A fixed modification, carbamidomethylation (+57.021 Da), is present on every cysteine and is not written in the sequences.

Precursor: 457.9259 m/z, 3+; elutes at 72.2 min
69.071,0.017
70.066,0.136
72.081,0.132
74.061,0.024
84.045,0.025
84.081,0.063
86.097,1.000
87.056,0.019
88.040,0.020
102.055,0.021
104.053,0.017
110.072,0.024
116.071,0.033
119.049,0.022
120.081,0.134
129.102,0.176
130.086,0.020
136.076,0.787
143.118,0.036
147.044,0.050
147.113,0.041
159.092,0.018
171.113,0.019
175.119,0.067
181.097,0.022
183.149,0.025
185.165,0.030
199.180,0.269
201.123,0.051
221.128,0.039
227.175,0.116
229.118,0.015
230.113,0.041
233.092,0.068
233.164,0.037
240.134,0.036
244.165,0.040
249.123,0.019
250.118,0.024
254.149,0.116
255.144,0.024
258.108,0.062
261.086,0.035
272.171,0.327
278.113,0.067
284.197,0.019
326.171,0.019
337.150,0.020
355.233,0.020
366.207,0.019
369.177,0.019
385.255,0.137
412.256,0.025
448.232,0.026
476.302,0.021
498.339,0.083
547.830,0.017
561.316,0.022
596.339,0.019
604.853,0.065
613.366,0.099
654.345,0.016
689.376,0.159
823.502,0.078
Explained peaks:
mz,ion
70.066,imm P
84.081,imm K-NH3
86.097,imm L/I
87.056,imm N
88.040,imm D
136.076,imm Y
175.119,y1+
199.180,int IL-CO
201.123,int ID-CO
227.175,int IL
229.118,int ID
230.113,int NE[Methyl]-CO
250.118,a2+
255.144,y2-NH3+
258.108,int NE[Methyl]
261.086,b2-NH3+
272.171,y2+
278.113,b2+
326.171,int PID
385.255,y3+
412.256,y7++
476.302,y8++
498.339,y4+
547.830,y9++
596.339,y5-NH3+
604.853,y10++
613.366,y5+
823.502,y7+
Peptide: YNE[Methyl]KPIDILPR
Posterior probability: 90%
Intensity explained: 70%
Cleavages seen: 9 of 10
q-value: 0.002
Protein: Uncharacterized protein (CNAG_01491, J9VTB4)
Order not shown by the fragments: P5-I6

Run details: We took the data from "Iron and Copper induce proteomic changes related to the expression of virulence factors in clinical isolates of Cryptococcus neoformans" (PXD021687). The sample comes from Cryptococcus neoformans VNI. The peptides result from digestion with trypsin. Data acquired on Q Exactive HF.